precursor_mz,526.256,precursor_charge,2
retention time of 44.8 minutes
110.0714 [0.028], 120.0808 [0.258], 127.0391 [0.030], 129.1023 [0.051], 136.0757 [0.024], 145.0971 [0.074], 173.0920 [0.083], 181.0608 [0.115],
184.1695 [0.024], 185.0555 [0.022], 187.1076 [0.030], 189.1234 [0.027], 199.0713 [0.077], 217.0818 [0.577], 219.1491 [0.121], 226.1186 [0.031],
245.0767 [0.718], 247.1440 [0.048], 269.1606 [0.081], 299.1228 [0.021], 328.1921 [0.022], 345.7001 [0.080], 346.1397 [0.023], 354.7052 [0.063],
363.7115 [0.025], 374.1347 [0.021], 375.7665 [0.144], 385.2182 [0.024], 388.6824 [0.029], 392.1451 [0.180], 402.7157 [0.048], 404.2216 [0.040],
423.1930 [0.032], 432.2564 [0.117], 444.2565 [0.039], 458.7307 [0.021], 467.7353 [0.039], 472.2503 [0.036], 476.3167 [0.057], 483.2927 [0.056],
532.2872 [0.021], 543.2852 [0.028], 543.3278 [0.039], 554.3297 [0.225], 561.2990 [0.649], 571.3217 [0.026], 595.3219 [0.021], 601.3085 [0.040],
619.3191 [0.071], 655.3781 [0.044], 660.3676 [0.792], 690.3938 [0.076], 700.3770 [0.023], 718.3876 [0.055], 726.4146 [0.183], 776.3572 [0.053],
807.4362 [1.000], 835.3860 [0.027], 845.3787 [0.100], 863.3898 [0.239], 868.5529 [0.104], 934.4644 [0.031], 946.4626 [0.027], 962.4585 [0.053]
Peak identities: 189.1234 [y(2) +VA]; 432.2564 [y(4) +RS]; 561.2990 [y(5) +E]; 660.3676 [y(6) +V]; 807.4362 [y(7) +F]; 404.2216 [y(7)²⁺]; 245.0767 [b(2) +DE]; 392.1451 [b(3) +F]; 776.3572 [b(6) +VER]; 388.6824 [b(6)²⁺]; 863.3898 [b(7) +S]; 962.4585 [b(8) +V]; 543.2852 [y(5)-H2O]; 374.1347 [b(3)-H2O]; 845.3787 [b(7)-H2O]; 423.1930 [b(7)-H2O²⁺]; 217.0818 [a(2)]; 934.4644 [a(8)]; 187.1076 [SV internal]; 219.1491 [FV-CO internal]; 247.1440 [FV internal]; 385.2182 [VER internal]; 472.2503 [VERS internal]; 532.2872 [FVER internal]; 120.0808 [immonium F]
Ranking: {"DEFVERSVA": 0.99}
Chemical formula: C45H70N12O17; Cleavages seen: 7 of 8; Source protein: Aldehyde dehydrogenase, mitochondrial (ALDH2, P05091); Residues: 333-341; Taxon: Homo sapiens; Observed mass: 1050.497 Da

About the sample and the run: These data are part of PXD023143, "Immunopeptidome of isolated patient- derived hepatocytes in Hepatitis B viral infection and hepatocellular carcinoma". This sample is of Homo sapiens origin. The study maps HLA class I peptides presented by primary hepatocytes isolated from liver tissue of patients with HBV infection and/or hepatocellular carcinoma, to find HBV-derived and tumour-associated antigen peptides for immunotherapy. Hepatocytes from tumour-free and tumour tissues were isolated without perfusion, HLA-I complexes were immunoprecipitated, and the eluted peptides were identified by LC-MS/MS. Sample conditions: extract: HLA-I bound peptides (immunoprecipitation). The peptides were analyzed without enzymatic digestion. These are HCD spectra acquired on Orbitrap Fusion Lumos.